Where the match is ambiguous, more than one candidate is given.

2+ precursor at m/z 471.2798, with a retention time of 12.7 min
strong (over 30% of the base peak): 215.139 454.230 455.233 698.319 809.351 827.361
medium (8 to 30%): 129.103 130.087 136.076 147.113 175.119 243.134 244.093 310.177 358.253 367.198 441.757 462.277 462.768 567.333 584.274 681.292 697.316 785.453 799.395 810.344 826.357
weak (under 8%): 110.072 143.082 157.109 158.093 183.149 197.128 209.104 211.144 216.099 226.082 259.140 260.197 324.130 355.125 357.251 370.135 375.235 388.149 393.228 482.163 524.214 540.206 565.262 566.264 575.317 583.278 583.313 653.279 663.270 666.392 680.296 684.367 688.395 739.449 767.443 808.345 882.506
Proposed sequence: RPLAEVTR
Certainty: very likely
Elemental formula: C40H72N14O12; Calculated monoisotopic mass: 940.5454 Da; Precursor mass error: -0.4 ppm; Matched intensity: 14%; Backbone bonds with an ion: 6 of 7
Peak assignments: 175.119 y1 +R, 375.235 y3 +VT, 575.317 y5 +AE, 688.395 y6 +L, 785.453 y7 +P, 393.228 y7 2+, 666.392 b6, 767.443 b7 +T, 157.109 y1-H2O, 158.093 y1-NH3, 259.140 y2-NH3, 739.449 a7, 462.277 prec-H2O 2+, 462.768 prec-NH3 2+
Probable second peptide in the scan: IENESGYK, charge 2, m/z 470.22; its peaks: 147.113 y1, 243.134 b2, 310.177 y2, 367.198 y3, 454.230 y4, 583.278 y5, 697.316 y6, 826.357 y7

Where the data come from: Biological source: Moorella thermoacetica ATCC 39073. Experimental condition: strain: ATCC 39073. The sample was digested using trypsin. Fragment spectra were generated by HCD and measured on Orbitrap Fusion Lumos.